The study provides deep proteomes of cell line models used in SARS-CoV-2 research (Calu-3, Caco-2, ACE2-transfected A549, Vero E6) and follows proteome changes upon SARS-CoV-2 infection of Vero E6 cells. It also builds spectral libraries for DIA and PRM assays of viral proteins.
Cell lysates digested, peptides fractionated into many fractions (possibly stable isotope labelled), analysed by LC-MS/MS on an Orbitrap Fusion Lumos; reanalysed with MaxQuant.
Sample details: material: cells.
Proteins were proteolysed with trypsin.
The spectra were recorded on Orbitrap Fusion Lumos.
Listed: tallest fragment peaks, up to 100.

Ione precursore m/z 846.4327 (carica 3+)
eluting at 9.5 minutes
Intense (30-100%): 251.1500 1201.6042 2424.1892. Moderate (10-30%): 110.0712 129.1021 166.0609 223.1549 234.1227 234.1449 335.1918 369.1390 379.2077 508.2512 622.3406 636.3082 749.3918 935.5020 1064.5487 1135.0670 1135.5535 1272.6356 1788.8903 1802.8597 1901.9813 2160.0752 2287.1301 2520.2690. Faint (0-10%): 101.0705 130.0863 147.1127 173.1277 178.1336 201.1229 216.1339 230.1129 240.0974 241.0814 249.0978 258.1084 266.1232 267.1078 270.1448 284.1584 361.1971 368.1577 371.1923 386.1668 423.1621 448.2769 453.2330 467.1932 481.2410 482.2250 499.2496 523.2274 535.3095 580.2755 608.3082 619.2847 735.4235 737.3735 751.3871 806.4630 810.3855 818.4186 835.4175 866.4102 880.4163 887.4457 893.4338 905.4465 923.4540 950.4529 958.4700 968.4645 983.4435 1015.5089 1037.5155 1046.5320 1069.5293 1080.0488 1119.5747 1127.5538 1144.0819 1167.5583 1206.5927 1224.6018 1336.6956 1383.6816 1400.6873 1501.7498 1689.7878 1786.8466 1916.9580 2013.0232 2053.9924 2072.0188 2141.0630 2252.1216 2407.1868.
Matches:
1. LHQEQLSSLTQAHEEALSSLTSK (99%)
Calculated mass: 2536.2769 Da | Precursor mass error: -0.3 ppm | Explained intensity: 79% | Observed mass: 2536.276 Da
Peaks accounted for:
m/z 101.0705: Q immonium
m/z 110.0712: H immonium
m/z 129.1021: y1-H2O
m/z 130.0863: y1-NH3
m/z 147.1127: y1
m/z 173.1277: LS-CO internal
m/z 201.1229: LS internal
m/z 216.1339: y2-H2O
m/z 223.1549: a2
m/z 230.1129: TQ internal
m/z 234.1449: y2
m/z 240.0974: QE-H2O internal
m/z 249.0978: HE-H2O internal
m/z 251.1500: b2
m/z 258.1084: QE internal
m/z 266.1232: HQ internal
m/z 267.1078: HE internal
m/z 335.1918: y3
m/z 361.1971: b3-H2O
m/z 368.1577: QEQ-H2O internal
m/z 371.1923: EQL internal
m/z 379.2077: b3
m/z 386.1668: QEQ internal
m/z 448.2769: y4
m/z 453.2330: b8-H2O 2+
m/z 499.2496: QEQL internal
m/z 508.2512: b4
m/z 523.2274: HQEQ internal
m/z 535.3095: y5
m/z 619.2847: b5-NH3
m/z 622.3406: y6
m/z 636.3082: b5
m/z 735.4235: y7
m/z 737.3735: b13 2+
m/z 749.3918: b6
m/z 751.3871: y14 2+
m/z 806.4630: y8
m/z 818.4186: b7-H2O
m/z 866.4102: b15 2+
m/z 893.4338: b16-NH3 2+
m/z 905.4465: b8-H2O
m/z 923.4540: b8
m/z 935.5020: y9
m/z 958.4700: b17 2+
m/z 1015.5089: y19 2+
m/z 1046.5320: y10-H2O
m/z 1064.5487: y10
m/z 1080.0488: y20 2+
m/z 1119.5747: b10-H2O
m/z 1135.0670: y21-H2O 2+
m/z 1135.5535: y21-NH3 2+
m/z 1144.0819: y21 2+
m/z 1201.6042: y11
m/z 1272.6356: y12
m/z 1336.6956: b12
m/z 1383.6816: y13-NH3
m/z 1400.6873: y13
m/z 1501.7498: y14
m/z 1788.8903: y17
m/z 1802.8597: b16
m/z 1901.9813: y18
m/z 2013.0232: y19-NH3
m/z 2072.0188: b19-H2O
m/z 2141.0630: y20-H2O
m/z 2287.1301: y21
m/z 2407.1868: y22-NH3
m/z 2424.1892: y22